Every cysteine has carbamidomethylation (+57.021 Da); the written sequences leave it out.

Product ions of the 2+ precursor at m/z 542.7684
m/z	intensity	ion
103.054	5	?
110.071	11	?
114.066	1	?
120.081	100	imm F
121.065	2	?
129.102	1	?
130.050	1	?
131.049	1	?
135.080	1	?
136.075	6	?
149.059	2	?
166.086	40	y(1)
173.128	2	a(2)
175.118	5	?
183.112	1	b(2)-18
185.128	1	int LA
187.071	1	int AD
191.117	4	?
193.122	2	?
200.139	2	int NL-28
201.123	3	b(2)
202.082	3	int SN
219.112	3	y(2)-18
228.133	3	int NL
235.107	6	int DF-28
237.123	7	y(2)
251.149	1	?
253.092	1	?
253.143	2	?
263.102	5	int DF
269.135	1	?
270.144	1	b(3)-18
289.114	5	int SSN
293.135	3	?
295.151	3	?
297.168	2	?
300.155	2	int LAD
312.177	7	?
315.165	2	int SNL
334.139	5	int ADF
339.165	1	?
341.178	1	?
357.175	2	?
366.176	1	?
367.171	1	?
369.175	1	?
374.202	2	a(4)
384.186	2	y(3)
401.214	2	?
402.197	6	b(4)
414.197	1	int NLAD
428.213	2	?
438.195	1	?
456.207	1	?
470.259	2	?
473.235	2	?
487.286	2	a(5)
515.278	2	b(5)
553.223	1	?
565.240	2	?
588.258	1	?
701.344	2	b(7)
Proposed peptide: ISSNLADFAF
How sure: 99%
PTMs: none | Elemental formula: C50H73N11O16 | Mass error: -1.3 ppm | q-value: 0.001 | Observed mass: 1083.522 Da | Peptide ends: one end was not made by the enzyme

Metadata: Organism: Rattus norvegicus. Scent marks, urine or clitoral gland extracts diluted in 25 mM ammonium bicarbonate, in-solution trypsin digestion; nanoLC C18 (50 cm) 3-40% acetonitrile gradient, Q Exactive or Q Exactive HF, DDA top-10 HCD, label-free quantification. Sample details: method: nanoLC-MS/MS, data-dependent acquisition, label-free. Enzyme: trypsin.